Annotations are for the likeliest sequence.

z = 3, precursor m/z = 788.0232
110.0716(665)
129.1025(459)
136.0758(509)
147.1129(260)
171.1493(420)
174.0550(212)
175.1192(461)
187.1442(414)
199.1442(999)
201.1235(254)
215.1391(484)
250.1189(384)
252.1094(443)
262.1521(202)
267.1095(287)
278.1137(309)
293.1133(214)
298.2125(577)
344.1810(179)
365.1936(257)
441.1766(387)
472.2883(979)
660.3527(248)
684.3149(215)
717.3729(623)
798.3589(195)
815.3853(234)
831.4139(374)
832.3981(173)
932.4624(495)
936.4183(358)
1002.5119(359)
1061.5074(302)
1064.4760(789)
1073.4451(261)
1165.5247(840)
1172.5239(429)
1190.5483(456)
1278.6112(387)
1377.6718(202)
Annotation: 110.0716 immonium H, 175.1192 y1, 187.1442 int. LT-CO, 201.1235 int. LS, 215.1391 int. LT, 252.1094 b2, 262.1521 y2, 365.1936 b3, 472.2883 y4, 660.3527 y6, 684.3149 b6, 717.3729 y7, 798.3589 b7, 831.4139 y8, 932.4624 y9, 1061.5074 y10, 1073.4451 b9, 1172.5239 b10, 1190.5483 y11
Best hit: NHLTAM(ox)NW(diox)GVEETNGGMPLSR
Probability: 85%
Other candidates: none found
Modifications: oxidation on M6 and dioxidation on W8; Formula: C97H152N30O35S2; Calculated monoisotopic mass: 2361.0478 Da; Error: -0.0 ppm; Bonds covered: 14 of 20; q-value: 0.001

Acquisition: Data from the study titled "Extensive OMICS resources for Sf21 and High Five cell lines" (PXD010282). The study's record names Spodoptera frugiperda and Trichoplusia ni. Experimental condition: strain: Sf21; material: cells; extract: tryptic peptides, high pH reversed-phase prefractionated; method: MaxQuant Andromeda peak list, HCD FTMS. The protease here was trypsin. Peaks come from MaxQuant's processed lists, in which most multiply charged fragments are given as 1+.